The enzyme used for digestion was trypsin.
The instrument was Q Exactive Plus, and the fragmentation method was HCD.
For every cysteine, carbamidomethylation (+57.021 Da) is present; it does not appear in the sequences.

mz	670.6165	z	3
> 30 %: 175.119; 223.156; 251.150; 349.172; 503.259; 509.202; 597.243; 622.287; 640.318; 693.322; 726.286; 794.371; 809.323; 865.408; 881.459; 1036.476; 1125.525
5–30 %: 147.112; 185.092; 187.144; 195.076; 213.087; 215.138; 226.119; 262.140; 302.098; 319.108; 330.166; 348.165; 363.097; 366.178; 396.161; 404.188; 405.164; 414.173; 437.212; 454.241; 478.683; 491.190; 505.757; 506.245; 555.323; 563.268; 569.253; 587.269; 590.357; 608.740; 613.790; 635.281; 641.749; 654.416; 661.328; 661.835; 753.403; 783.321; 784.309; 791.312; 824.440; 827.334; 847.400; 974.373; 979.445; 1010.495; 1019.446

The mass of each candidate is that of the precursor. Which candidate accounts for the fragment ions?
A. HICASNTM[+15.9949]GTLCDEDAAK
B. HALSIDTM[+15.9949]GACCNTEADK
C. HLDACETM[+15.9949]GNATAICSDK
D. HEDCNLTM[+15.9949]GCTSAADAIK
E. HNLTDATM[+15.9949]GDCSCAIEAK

HLDACETM[+15.9949]GNATAICSDK, candidate C. Series b and y, matched ions: 3 for A, 3 for B, 19 for C, 1 for D and 1 for E.

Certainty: 99%
Marked peaks:
147.112	y_1
223.156	a_2
251.150	b_2
262.140	y_2
319.108	internal M[+15.9949]GN
348.165	b_3-H2O
349.172	y_3
363.097	internal CSD
366.178	b_3
405.164	b_7-H2O 2+
414.173	b_7 2+
437.212	b_4
478.683	b_8-H2O 2+
491.190	y_4-H2O
509.202	y_4
569.253	a_5
597.243	b_5
608.740	b_11 2+
622.287	y_5
693.322	y_6
726.286	b_6
794.371	y_7
809.323	b_7-H2O
827.334	b_7
847.400	y_8-H2O
865.408	y_8
974.373	b_8
979.445	y_9
1019.446	y_10-NH3
1036.476	y_10